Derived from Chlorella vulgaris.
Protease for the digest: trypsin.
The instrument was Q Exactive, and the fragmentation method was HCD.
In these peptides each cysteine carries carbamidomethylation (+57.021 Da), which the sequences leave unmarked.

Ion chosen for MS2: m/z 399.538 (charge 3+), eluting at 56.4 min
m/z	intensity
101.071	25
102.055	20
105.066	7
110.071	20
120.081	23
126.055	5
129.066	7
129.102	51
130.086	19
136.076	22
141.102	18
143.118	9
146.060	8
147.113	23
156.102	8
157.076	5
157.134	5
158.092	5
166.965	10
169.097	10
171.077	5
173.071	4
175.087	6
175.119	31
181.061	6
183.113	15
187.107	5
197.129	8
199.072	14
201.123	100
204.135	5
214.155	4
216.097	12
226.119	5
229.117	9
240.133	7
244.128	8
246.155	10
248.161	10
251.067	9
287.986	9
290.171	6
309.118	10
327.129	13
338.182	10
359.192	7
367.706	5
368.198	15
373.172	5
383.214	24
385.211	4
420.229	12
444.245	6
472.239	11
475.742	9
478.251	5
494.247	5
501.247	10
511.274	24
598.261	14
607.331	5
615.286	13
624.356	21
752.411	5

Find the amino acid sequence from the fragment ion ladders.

The precursor's neutral mass is 1195.592 Da, given m/z 399.538 and charge 3+.

y ladder, read from the C-terminal end, beginning with water plus a proton (19.018):
y1 175.119: +156.101 = R
y2 246.155: +71.036 = A
y3 383.214: +137.059 = H
y4 511.274: +128.060 = Q
y5 624.356: +113.082 = L/I
y6 752.411: +128.055 = Q
Last y ion to whole peptide (MH+): 444.19 = an unresolved gap

Combined: [gap 444.19]QLQHAR. These steps give only the mass of each gap. L stands for leucine or isoleucine, which have the same mass.

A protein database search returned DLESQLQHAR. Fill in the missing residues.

Gap 444.19 -> DLES (444.186)
Calculated mass 1195.595 Da; observed 1195.592 Da.

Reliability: 99%
Annotated peaks:
| m/z | ion |
|---|---|
| 101.071 | immonium Q |
| 102.055 | immonium E |
| 110.071 | immonium H |
| 158.092 | y1-NH3 |
| 175.119 | y1 |
| 201.123 | a2 |
| 229.117 | b2 |
| 246.155 | y2 |
| 368.198 | y6-NH3^2 |
| 383.214 | y3 |
| 420.229 | y7^2 |
| 475.742 | y8-H2O^2 |
| 494.247 | y4-NH3 |
| 511.274 | y4 |
| 607.331 | y5-NH3 |
| 624.356 | y5 |
| 752.411 | y6 |